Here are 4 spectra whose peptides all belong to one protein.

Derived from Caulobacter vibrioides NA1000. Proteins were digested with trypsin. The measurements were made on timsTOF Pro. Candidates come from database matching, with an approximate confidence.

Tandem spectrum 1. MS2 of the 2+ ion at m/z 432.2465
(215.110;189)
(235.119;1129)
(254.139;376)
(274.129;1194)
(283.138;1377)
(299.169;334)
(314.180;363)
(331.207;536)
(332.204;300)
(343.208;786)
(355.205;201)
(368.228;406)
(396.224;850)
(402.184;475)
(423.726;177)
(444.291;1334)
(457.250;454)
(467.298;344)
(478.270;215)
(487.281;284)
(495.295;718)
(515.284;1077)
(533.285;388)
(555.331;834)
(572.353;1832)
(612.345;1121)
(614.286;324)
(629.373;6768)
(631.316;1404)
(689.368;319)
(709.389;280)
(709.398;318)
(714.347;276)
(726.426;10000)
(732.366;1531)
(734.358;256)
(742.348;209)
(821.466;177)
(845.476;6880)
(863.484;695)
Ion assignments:
* 331.207 = y3+
* 444.291 = y4+
* 572.353 = y5+
* 629.373 = y6+
* 726.426 = y7+
* 235.119 = b2+
* 533.285 = b5+
* 689.368 = b7+
* 215.110 = y2-NH3+
* 314.180 = y3-NH3+
* 555.331 = y5-NH3+
* 612.345 = y6-NH3+
* 709.398 = y7-NH3+
* 355.205 = y7-NH3++
* 274.129 = b3-H2O+
* 402.184 = b4-H2O+
* 423.726 = prec-NH3++
* 863.484 = prec+
* 283.138 = internal PGQ
* 299.169 = internal GQI
* 396.224 = internal PGQI
* 495.295 = internal PGQIV
Matches:
#1 HPGQIVGR - 99%

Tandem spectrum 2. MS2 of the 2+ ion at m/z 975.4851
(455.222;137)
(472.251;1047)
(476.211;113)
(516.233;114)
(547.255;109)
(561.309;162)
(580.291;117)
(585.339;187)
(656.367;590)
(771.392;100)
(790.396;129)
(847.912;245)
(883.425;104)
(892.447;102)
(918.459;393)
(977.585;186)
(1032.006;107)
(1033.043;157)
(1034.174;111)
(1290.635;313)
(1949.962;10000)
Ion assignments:
* 472.251 = y4+
* 585.339 = y5+
* 656.367 = y6+
* 771.392 = y7+
* 918.459 = y8+
* 1290.635 = y11+
* 790.396 = y14++
* 847.912 = y15++
* 883.425 = y16++
* 455.222 = y4-NH3+
* 1949.962 = prec+
Matches:
#1 LAADFAADEKFDALPAER - 99%

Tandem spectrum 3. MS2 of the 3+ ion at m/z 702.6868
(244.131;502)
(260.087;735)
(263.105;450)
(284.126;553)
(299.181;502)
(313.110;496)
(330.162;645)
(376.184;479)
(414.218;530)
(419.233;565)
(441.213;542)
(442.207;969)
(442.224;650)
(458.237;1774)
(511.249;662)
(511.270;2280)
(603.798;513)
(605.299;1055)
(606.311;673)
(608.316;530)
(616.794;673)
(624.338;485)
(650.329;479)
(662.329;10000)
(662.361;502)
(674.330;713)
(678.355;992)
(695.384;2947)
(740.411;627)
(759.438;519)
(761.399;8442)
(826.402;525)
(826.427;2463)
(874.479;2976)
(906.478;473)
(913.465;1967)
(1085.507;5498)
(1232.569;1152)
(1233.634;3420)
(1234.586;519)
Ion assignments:
* 458.237 = y4+
* 605.299 = y5+
* 662.329 = y6+
* 761.399 = y7+
* 874.479 = y8+
* 299.181 = b3+
* 511.270 = b5+
* 624.338 = b6+
* 695.384 = b7+
* 826.427 = b8+
* 913.465 = b9+
* 1085.507 = b11+
* 1232.569 = b12+
* 616.794 = b12++
* 441.213 = y4-NH3+
* 678.355 = b7-NH3+
* 260.087 = internal SGD
* 263.105 = internal DF
* 284.126 = internal PGE
Matches:
#1 AARPDIAMSGDFIVGFPGER - 99%

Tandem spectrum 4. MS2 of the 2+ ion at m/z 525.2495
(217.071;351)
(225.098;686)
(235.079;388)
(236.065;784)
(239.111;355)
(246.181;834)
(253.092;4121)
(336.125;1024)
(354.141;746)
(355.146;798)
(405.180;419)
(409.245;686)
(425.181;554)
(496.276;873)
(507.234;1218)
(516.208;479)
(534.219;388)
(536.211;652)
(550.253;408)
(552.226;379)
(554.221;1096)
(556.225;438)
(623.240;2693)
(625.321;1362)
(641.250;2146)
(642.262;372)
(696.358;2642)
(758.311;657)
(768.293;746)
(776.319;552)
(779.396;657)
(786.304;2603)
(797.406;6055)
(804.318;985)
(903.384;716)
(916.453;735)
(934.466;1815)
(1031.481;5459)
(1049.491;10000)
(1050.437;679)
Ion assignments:
* 246.181 = y2+
* 409.245 = y3+
* 496.276 = y4+
* 625.321 = y5+
* 696.358 = y6+
* 797.406 = y7+
* 934.466 = y8+
* 253.092 = b2+
* 354.141 = b3+
* 425.181 = b4+
* 554.221 = b5+
* 641.250 = b6+
* 804.318 = b7+
* 903.384 = b8+
* 779.396 = y7-H2O+
* 916.453 = y8-H2O+
* 235.079 = b2-H2O+
* 536.211 = b5-H2O+
* 623.240 = b6-H2O+
* 786.304 = b7-H2O+
* 225.098 = a2+
* 776.319 = a7+
* 1049.491 = prec+
Matches:
#1 DHTAESYVK - 99%

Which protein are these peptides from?
tRNA-2-methylthio-N(6)-dimethylallyladenosine synthase (miaB, A0A0H3C5U7).

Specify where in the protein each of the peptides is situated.
LAADFAADEKFDALPAER (133-150), DHTAESYVK (283-291), AARPDIAMSGDFIVGFPGER (298-317), HPGQIVGR (398-405).

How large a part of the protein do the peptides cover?
55/448 residues (12%).